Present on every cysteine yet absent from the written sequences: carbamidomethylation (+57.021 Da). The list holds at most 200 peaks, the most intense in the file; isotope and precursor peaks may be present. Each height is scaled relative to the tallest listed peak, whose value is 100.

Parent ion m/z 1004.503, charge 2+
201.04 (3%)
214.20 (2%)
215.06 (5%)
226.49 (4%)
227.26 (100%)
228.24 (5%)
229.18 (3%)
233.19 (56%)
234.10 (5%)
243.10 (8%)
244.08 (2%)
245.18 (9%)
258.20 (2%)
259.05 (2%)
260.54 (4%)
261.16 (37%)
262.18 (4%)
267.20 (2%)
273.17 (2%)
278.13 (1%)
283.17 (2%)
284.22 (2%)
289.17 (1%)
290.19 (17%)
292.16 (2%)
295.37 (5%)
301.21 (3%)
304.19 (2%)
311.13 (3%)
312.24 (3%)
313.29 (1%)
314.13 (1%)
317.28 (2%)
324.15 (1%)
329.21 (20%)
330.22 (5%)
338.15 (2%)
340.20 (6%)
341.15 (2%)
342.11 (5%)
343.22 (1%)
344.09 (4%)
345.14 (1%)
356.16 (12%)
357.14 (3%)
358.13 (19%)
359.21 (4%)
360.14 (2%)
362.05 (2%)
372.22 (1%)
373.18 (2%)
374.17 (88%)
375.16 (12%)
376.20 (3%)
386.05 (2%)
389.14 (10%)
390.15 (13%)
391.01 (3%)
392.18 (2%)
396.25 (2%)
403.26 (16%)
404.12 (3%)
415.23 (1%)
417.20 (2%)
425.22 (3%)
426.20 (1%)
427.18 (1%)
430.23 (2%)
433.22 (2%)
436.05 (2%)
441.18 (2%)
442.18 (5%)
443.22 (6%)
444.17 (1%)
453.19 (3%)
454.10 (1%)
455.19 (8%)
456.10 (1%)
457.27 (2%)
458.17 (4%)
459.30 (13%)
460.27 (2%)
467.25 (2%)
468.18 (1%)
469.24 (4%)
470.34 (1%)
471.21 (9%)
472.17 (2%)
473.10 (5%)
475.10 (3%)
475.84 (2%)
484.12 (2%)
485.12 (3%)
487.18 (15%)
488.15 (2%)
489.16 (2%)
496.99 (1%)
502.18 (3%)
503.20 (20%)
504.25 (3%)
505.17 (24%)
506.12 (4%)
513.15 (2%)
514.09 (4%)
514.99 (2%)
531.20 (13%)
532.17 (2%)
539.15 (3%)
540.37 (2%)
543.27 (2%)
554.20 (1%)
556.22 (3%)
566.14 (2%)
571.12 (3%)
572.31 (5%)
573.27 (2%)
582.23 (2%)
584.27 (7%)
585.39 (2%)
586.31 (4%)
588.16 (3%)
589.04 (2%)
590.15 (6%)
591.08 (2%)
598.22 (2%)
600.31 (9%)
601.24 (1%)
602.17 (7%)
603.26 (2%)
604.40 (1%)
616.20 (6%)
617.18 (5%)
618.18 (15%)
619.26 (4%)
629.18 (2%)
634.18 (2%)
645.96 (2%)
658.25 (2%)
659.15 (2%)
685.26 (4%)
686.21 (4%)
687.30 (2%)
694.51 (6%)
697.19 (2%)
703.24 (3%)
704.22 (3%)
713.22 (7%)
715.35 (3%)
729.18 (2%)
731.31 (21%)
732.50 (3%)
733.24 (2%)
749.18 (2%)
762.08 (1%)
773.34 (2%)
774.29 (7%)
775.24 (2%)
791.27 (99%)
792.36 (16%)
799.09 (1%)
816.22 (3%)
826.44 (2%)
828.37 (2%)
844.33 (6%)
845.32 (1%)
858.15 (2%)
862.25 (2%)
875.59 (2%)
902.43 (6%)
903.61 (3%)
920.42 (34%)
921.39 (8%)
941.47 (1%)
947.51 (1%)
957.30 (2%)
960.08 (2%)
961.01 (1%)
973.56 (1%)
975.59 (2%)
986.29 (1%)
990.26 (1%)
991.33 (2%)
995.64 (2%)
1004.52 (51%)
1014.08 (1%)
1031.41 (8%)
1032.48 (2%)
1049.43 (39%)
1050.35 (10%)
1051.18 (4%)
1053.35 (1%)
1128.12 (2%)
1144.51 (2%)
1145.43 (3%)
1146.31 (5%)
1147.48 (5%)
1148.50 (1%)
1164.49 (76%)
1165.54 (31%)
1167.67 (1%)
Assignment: LLFIEDIDEEPYQIDR (99%)
Modifications: none
Theoretical neutral mass: 2006.9837 Da
Intensity explained: 49%
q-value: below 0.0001
From protein: Probable murein peptide carboxypeptidase (ykfA, O34851)
Organism: Bacillus subtilis
Order not fixed by the main ion series: E5-D6, P11-Y12, D15-R16
Assignments:
227.26: b2
791.27: y6
374.17: b3
1164.49: y9
1049.43: y8
920.42: y7
1165.54: y9 13C
731.31: b6
290.19: y2
403.26: y3
792.36: y6 13C
487.18: b4
459.30: a4
531.20: y4
356.16: b3-H2O
375.16: b3 13C
1050.35: y8 13C
921.39: y7 13C
1031.41: y8-H2O
774.29: y6-NH3
844.33: b7
1147.48: y9-NH3
469.24: b4-H2O
357.14: b3-H2O 13C
404.12: y3 13C
732.50: b6 13C
775.24: y6-NH3 13C
598.22: b5-H2O
773.34: y6-H2O
488.15: b4 13C
532.17: y4 13C
845.32: b7 13C
470.34: b4-H2O 13C
1148.50: y9-NH3 13C

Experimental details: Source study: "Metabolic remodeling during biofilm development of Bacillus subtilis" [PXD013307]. Sample source (organism): Bacillus subtilis subsp. subtilis NCIB 3610 = ATCC 6051 = DSM 10. Cell pellets lysed in 6 M guanidine HCl with heating, methanol precipitation, reduction/alkylation (TCEP/CAA) in urea, overnight trypsin digestion, Strata-X desalting; peptides analysed by nanoLC-MS/MS on Orbitrap instruments. Sample details: strain: NCIB 3610; material: pellicle biofilm cells; time: 32 h. Enzyme: trypsin. Fragmentation mode: HCD. Fragment masses are of low resolution, good to about 0.5 m/z.